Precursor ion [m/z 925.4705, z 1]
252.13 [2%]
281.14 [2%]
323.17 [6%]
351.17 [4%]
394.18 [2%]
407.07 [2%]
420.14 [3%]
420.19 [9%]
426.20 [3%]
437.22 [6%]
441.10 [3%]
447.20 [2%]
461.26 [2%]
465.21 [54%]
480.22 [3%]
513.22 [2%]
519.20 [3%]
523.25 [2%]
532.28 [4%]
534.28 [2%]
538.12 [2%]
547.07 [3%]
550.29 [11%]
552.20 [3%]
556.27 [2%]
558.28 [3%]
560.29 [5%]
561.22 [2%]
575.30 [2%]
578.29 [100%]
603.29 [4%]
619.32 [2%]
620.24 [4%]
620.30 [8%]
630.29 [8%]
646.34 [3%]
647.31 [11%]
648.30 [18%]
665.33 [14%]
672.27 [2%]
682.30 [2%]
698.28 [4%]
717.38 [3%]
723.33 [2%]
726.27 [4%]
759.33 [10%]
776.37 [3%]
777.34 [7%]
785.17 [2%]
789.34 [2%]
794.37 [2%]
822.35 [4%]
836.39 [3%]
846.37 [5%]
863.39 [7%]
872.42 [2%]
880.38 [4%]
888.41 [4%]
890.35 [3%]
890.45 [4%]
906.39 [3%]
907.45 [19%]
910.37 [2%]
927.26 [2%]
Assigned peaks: 252.13 is a3 | 323.17 is a4 | 351.17 is b4 | 437.22 is a5 | 447.20 is b5-H2O | 461.26 is y4 | 465.21 is b5 | 550.29 is a6 | 558.28 is y5-NH3 | 560.29 is b6-H2O | 575.30 is y5 | 578.29 is b6 | 646.34 is y6 | 647.31 is b7-H2O | 648.30 is b7-NH3 | 665.33 is b7 | 717.38 is y7 | 776.37 is b8-H2O | 777.34 is b8-NH3 | 794.37 is b8 | 907.45 is precursor-H2O
Rank 1: [Gln->pyro-Glu]-QPAANLSEL
Conf.: very high
Mods: cyclisation to pyroglutamate on the N-terminus
Mass error: +8.6 ppm
Intensity explained: 65%
Bond coverage: 7 of 8
Protein match: Histone acetyltransferase KAT2A (KAT2A, Q92830)
Location: 138-146
Protein's organism: Homo sapiens
Neutral mass: 924.463 Da
Residues whose order the peaks leave open: Q1-P2

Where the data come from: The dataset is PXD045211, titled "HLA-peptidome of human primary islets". Biological source: Homo sapiens. No protease digestion was performed before the peptides were measured. The mass spectrometer used for acquisition was timsTOF SCP.